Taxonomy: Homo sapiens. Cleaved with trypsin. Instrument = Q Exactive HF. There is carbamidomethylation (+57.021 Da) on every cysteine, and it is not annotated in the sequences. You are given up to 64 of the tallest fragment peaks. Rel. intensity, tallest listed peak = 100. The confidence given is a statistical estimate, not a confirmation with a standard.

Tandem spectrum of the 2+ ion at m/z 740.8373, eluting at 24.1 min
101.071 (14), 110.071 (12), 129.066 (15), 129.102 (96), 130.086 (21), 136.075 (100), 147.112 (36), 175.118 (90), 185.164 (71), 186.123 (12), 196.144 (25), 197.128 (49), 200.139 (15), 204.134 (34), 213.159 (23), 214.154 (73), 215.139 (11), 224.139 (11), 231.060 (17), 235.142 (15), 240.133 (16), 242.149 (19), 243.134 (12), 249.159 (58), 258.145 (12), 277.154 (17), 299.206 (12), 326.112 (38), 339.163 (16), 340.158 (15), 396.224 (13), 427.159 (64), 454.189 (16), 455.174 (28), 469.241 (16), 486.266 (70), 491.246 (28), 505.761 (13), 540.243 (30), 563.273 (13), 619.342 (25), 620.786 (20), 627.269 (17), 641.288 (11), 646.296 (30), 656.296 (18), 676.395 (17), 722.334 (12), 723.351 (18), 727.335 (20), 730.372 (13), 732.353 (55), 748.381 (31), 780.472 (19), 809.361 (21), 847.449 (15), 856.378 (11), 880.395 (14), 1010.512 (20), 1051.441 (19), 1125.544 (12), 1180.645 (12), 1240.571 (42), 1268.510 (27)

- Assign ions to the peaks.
  147.112 -> y1 | 486.266 -> y4 | 646.296 -> y5 | 809.361 -> y6 | 880.395 -> y7 | 1268.510 -> y11 | 213.159 -> b2 | 129.102 -> y1-H2O | 130.086 -> y1-NH3 | 258.145 -> y2-NH3 | 469.241 -> y4-NH3 | 185.164 -> a2 | 340.158 -> int(PNQ) | 101.071 -> immonium Q | 136.075 -> immonium Y

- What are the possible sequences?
  LVGCGNAYCPNQK
Estimated confidence: near certain
Next best: none

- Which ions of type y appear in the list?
  y1, y4, y5, y6, y7 and y11.

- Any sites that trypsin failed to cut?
  There are none.